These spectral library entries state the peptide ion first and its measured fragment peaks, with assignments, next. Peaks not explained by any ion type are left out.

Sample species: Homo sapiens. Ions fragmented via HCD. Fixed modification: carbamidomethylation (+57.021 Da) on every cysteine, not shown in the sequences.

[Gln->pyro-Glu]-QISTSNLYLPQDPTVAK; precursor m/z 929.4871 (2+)
  129.102 [1.5] <y1-H2O+>
  147.112 [2.4] <y1+>
  171.076 [1.4] <ST-H2O internal>
  189.085 [1.1] <ST internal>
  218.150 [5.4] <y2+>
  226.118 [1.6] <PQ internal>
  303.130 [1.9] <TSN internal>
  312.155 [1.8] <b3+>
  315.167 [1.2] <SNL internal>
  317.220 [1.5] <y3+>
  341.145 [7.8] <PQD internal>
  369.215 [1.8] <PTVA internal>
  391.197 [1.6] <NLY internal>
  395.191 [14.4] <b4-H2O+>
  413.202 [14.1] <b4+>
  482.226 [10.1] <b5-H2O+>
  497.304 [1.6] <y5-H2O+>
  500.233 [2.4] <b5+>
  515.318 [31.7] <y5+>
  596.269 [7.6] <b6-H2O+>
  614.277 [9.2] <b6+>
  630.345 [4.8] <y6+>
  638.315 [5.4] <PQDPTV internal>
  709.348 [8.3] <b7-H2O+>
  727.360 [76.3] <b7+>
  837.449 [1.6] <y8-H2O+>
  855.455 [100.0] <y8+>
  873.397 [4.7] <b8-NH3+>
  890.422 [6.0] <b8+>
  968.539 [37.9] <y9+>
  1003.500 [1.7] <b9+>
  1131.606 [24.8] <y10+>
  1244.687 [6.7] <y11+>
  1358.730 [4.3] <y12+>
Estimated confidence: 0.90

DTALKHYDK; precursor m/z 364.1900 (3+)
  110.073 [28.3] <immonium H>
  129.103 [100.0] <y1-H2O+>
  130.087 [26.5] <y1-NH3+>
  136.077 [21.5] <immonium Y>
  145.098 [12.9] <TA-CO internal>
  147.114 [35.3] <y1+>
  155.083 [4.7] <TA-H2O internal>
  157.135 [38.7] <AL-CO internal>
  173.093 [8.3] <TA internal>
  185.130 [10.2] <AL internal>
  189.089 [82.6] <a2+>
  199.073 [23.7] <b2-H2O+>
  217.084 [24.5] <b2+>
  242.189 [10.2] <LK internal>
  262.142 [21.6] <y2+>
  270.111 [12.5] <b3-H2O+>
  273.138 [10.7] <HY-CO internal>
  281.637 [12.4] <y4++>
  301.132 [29.5] <HY internal>
  325.849 [16.4] <y8+++>
  345.687 [16.0] <y5++>
  358.188 [16.0] <precursor-H2O+++>
  393.221 [7.6] <y6-H2O++>
  402.227 [43.7] <y6++>
  416.160 [19.6] <HYD internal>
  425.206 [32.9] <y3+>
  428.740 [18.1] <y7-H2O++>
  437.746 [83.2] <y7++>
  472.733 [6.5] <b8++>
  488.271 [17.4] <y8++>
  544.255 [20.8] <y4-H2O+>
  562.267 [65.3] <y4+>
  672.353 [8.7] <y5-H2O+>
  690.363 [46.2] <y5+>
  803.447 [9.4] <y6+>
Estimated confidence: 0.90

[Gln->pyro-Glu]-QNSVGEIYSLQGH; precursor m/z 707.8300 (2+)
  110.071 [15.2] <immonium H>
  156.076 [77.4] <y1+>
  157.097 [5.8] <VG internal>
  195.087 [15.9] <y2-H2O+>
  208.071 [10.2] <b2-H2O+>
  213.098 [100.0] <y2+>
  226.082 [15.4] <b2+>
  295.103 [43.1] <b3-H2O+>
  313.112 [92.8] <b3+>
  323.145 [18.2] <y3-H2O+>
  324.130 [49.7] <y3-NH3+>
  341.154 [18.6] <y3+>
  384.186 [67.2] <a4+>
  394.170 [88.7] <b4-H2O+>
  412.182 [97.3] <b4+>
  452.172 [9.8] <b5-NH3+>
  454.239 [43.6] <y4+>
  469.202 [45.9] <b5+>
  541.269 [82.4] <y5+>
  598.246 [16.8] <b6+>
  686.316 [10.4] <y6-H2O+>
  704.338 [97.8] <y6+>
  817.415 [43.6] <y7+>
  1003.480 [46.4] <y9+>
Estimated confidence: 0.99

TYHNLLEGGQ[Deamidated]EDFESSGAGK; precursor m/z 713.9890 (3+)
  110.072 [4.2] <immonium H>
  115.050 [5.1] <GG internal>
  120.081 [44.5] <immonium F>
  129.103 [7.7] <y1-H2O+>
  147.113 [5.2] <y1+>
  159.076 [6.7] <EG-CO internal>
  187.071 [16.0] <EG internal>
  204.134 [28.5] <y2+>
  241.081 [5.8] <Q[Deamidated]E-H2O internal>
  244.093 [15.1] <EGG internal>
  259.093 [7.8] <Q[Deamidated]E internal>
  263.103 [6.2] <DF internal>
  275.171 [7.8] <y3+>
  332.193 [28.1] <y4+>
  402.177 [10.4] <b3+>
  419.225 [30.5] <y5+>
  506.256 [100.0] <y6+>
  516.220 [12.6] <b4+>
  617.291 [14.1] <y7-H2O+>
  629.307 [56.4] <b5+>
  635.298 [76.7] <y7+>
  742.390 [51.9] <b6+>
  782.366 [78.5] <y8+>
  854.398 [12.4] <b7-NH3+>
  871.436 [64.0] <b7+>
  897.400 [96.5] <y9+>
  928.440 [9.6] <b8+>
  985.477 [14.4] <b9+>
  1008.439 [11.3] <y10-H2O+>
  1026.445 [47.3] <y10+>
  1114.504 [25.4] <b10+>
  1358.587 [13.4] <b12+>
Estimated confidence: 0.99